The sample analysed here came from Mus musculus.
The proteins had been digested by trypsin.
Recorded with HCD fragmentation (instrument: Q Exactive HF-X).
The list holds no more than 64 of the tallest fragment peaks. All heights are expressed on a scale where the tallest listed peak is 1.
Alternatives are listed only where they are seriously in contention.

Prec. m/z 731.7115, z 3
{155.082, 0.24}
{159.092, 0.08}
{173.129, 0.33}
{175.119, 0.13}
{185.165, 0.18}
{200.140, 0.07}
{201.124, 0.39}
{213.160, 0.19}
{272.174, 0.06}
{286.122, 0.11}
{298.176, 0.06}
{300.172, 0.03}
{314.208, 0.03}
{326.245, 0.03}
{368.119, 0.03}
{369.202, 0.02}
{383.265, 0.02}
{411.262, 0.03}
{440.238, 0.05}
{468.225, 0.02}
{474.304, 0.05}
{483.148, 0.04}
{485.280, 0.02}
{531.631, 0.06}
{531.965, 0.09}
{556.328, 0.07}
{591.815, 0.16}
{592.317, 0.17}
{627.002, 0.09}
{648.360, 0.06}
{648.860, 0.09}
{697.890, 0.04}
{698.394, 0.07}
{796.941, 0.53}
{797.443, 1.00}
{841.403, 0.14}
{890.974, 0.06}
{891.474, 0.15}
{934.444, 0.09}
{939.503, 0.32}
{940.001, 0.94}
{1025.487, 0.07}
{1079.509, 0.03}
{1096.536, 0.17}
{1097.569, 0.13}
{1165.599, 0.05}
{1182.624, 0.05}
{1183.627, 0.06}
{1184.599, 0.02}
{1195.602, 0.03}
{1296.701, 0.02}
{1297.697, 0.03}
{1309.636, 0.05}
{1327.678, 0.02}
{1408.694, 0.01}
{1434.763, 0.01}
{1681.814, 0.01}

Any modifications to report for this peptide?
No, there is none to report.

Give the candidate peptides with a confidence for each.
* LVIWGTDVNVATCKENFQR | 0.99

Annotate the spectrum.
159.092 imm(W)
175.119 y(1)
185.165 a(2)
213.160 b(2)
326.245 b(3)
841.403 y(15) 2+
934.444 y(16) 2+
1025.487 y(8)
1079.509 y(9)-NH3
1096.536 y(9)
1195.602 y(10)
1309.636 y(11)
1408.694 y(12)
1681.814 y(15)

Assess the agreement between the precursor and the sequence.
A theoretical m/z of 731.7089 puts the error at +3.6 ppm.

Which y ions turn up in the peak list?
y1, y8, y9, y10, y11, y12, y15 and y16.